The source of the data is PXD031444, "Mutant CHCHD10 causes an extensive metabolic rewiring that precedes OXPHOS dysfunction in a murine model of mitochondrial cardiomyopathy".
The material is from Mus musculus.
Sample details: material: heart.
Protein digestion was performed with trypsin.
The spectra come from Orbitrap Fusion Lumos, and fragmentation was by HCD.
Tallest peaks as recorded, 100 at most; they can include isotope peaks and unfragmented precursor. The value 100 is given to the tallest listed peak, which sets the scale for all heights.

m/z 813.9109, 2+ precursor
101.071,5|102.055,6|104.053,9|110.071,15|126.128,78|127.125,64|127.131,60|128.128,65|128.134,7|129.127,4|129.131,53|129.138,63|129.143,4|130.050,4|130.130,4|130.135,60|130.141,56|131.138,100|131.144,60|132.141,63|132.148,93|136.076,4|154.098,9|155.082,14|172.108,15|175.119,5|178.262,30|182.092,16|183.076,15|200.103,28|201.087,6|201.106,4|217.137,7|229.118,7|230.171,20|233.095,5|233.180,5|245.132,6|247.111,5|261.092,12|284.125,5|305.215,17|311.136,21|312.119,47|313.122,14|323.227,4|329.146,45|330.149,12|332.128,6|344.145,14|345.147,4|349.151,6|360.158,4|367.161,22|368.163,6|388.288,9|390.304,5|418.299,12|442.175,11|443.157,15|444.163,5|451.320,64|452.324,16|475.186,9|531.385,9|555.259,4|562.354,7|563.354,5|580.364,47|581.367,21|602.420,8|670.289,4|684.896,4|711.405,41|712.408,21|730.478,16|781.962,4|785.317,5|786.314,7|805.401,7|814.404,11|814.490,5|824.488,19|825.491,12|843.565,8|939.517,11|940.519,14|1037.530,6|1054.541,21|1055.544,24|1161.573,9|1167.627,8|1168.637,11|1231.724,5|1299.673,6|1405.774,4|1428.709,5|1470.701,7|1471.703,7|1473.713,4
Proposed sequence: QAEMLDDLMEK(tmtpro)
Certainty: 0.99
Modified residues: a TMTpro tag on K11
Monoisotopic mass: 1625.7965 Da
Mass error: +6.6 ppm
Intensity explained: 83%
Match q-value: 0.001
Protein match: Adenylate kinase 2, mitochondrial (Ak2, Q9WTP6)
Taxon: Mus musculus
Precursor neutral mass: 1625.807 Da
Labelled peaks: 101.07 (a1); 102.06 (imm(E)); 104.05 (imm(M)); 126.13 (reporter ion); 127.13 (reporter ion); 127.13 (reporter ion); 128.13 (reporter ion); 128.13 (reporter ion); 129.13 (reporter ion); 129.13 (reporter ion); 129.14 (reporter ion); 129.14 (reporter ion); 130.13 (reporter ion); 130.14 (reporter ion); 130.14 (reporter ion); 131.14 (reporter ion); 131.14 (reporter ion); 132.14 (reporter ion); 132.15 (reporter ion); 172.11 (a2); 182.09 (b2-H2O); 183.08 (b2-NH3); 200.10 (b2); 201.09 (internal AE); 201.11 (b2 M+1); 217.14 (internal ML-CO); 229.12 (internal LD); 233.10 (internal EM-CO); 245.13 (internal ML); 261.09 (internal EM); 305.22 (tag ion); 311.14 (b3-H2O); 312.12 (b3-NH3); 313.12 (b3-NH3 M+1); 329.15 (b3); 330.15 (b3 M+1); 332.13 (internal AEM); 344.15 (internal LDD); 345.15 (internal LDD M+1); 360.16 (internal MLD); 442.18 (b4-H2O); 443.16 (b4-NH3); 444.16 (b4-NH3 M+1); 451.32 (y1); 452.32 (y1 M+1); 475.19 (internal MLDD); 555.26 (b5-H2O); 562.35 (y2-H2O); 563.35 (y2-H2O M+1); 580.36 (y2); 581.37 (y2 M+1); 670.29 (b6-H2O); 711.41 (y3); 712.41 (y3 M+1); 785.32 (b7-H2O); 805.40 (prec-NH3^2); 824.49 (y4); 825.49 (y4 M+1); 939.52 (y5); 1054.54 (y6); 1055.54 (y6 M+1); 1167.63 (y7); 1168.64 (y7 M+1)